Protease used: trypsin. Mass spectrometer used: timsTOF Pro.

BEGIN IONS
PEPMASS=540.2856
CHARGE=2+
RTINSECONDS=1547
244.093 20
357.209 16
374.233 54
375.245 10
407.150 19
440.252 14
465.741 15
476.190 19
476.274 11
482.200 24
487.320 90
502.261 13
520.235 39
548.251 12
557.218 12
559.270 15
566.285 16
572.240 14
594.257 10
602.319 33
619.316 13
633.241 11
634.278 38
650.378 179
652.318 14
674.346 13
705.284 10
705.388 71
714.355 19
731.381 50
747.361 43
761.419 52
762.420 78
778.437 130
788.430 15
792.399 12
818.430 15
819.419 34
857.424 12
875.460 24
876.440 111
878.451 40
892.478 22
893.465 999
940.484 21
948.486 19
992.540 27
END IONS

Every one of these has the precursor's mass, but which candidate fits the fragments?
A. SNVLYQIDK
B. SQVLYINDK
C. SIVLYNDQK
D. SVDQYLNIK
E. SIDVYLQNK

Answer: D, SVDQYLNIK. b and y ions matched in the spectrum: 2 for A, 3 for B, 1 for C, 6 for D and 2 for E.

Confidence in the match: firm, 99%
Fragment annotation:
- 357.209: y3-NH3
- 374.233: y3
- 407.150: int DQY
- 487.320: y4
- 520.235: int DQYL
- 650.378: y5
- 761.419: y6-NH3
- 778.437: y6
- 875.460: y7-H2O
- 876.440: y7-NH3
- 893.465: y7
- 992.540: y8